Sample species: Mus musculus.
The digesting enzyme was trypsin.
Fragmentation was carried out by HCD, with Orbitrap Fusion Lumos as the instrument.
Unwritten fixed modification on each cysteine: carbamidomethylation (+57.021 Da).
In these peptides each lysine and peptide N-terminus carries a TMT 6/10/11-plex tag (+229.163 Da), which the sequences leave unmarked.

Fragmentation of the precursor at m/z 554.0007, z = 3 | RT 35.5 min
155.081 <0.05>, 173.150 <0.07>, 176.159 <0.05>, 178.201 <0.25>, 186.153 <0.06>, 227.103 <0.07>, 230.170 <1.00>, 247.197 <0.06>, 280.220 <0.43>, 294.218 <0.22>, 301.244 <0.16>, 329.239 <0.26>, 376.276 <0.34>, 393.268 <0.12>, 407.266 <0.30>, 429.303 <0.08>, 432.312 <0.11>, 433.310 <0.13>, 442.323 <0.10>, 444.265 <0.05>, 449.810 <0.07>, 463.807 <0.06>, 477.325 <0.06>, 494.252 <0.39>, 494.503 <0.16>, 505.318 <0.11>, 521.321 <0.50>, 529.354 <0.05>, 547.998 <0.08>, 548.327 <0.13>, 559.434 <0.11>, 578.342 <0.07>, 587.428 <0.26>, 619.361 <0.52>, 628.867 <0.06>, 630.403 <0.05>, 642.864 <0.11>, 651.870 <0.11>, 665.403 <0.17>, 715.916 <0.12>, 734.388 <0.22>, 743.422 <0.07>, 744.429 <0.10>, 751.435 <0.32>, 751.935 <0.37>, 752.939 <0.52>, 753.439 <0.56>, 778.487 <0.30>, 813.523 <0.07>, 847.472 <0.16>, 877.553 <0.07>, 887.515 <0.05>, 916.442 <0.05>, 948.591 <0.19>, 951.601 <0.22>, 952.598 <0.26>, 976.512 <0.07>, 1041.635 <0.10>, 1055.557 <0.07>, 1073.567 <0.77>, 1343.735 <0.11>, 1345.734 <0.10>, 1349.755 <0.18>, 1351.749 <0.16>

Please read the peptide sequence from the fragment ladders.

Given a precursor m/z of 554.0007 and a charge of 3+, the neutral mass equals 1658.980 Da.

The y ladder begins at 19.018 (water plus a proton) and is read from the C-terminus:
y1 376.276: +357.258 = K(+229.16)
y2 505.318: +129.042 = E
y3 619.361: +114.043 = N
y4 734.388: +115.027 = D
y5 847.472: +113.084 = L/I
y6 976.512: +129.040 = E
y7 1073.567: +97.055 = P
Last y -> MH+ (whole peptide): 586.42 = K(+229.16) with the terminal +229.16

Starting from a proton (1.007), the b series reads from the N-terminus:
b1 587.428: +586.421 = K(+229.16) with the terminal +229.16
b3 813.523: +226.095 = a gap, perhaps E + P
b5 1041.635: +228.112 = a gap, perhaps D + L/I, or E + V, or M + P
Gap between the last b ion and the whole peptide (MH+, less water): 600.34 = unidentified residues

Result: KPELDNEK, 1658.981 Da (calculated). Note that the steps do not separate L from I.

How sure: confident
Peaks accounted for: cleaved tag at 230.17; b1++ at 294.22; y1 at 376.28; b3++ at 407.27; b4++ at 463.81; y2 at 505.32; b5++ at 521.32; precursor-H2O+++ at 548.00; precursor-NH3+++ at 548.33; a1 at 559.43; b6++ at 578.34; b1 at 587.43; y3 at 619.36; b7++ at 642.86; y4 at 734.39; b3 at 813.52; y5 at 847.47; y6 at 976.51; b5 at 1041.64; y7-H2O at 1055.56; y7 at 1073.57